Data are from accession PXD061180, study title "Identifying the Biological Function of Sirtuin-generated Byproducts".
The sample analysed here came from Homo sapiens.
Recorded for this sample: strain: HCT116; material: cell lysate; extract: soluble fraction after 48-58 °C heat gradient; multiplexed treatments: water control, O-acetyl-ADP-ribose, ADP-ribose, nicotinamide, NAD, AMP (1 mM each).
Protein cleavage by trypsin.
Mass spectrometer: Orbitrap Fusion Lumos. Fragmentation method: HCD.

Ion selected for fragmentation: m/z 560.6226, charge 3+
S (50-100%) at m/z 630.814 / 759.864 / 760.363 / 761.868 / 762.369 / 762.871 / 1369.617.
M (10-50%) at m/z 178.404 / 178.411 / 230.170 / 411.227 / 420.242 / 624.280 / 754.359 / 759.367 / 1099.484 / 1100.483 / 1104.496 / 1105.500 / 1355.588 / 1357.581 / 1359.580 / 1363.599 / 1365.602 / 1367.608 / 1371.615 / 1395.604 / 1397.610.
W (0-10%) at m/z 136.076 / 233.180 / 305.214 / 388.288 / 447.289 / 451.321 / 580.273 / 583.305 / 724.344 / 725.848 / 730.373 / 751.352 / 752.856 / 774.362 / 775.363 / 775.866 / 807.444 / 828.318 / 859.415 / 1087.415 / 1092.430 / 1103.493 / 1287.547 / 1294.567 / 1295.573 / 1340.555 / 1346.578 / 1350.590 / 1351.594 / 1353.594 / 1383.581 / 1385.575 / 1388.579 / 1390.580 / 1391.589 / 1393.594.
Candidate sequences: not identified
Observed mass: 1678.846 Da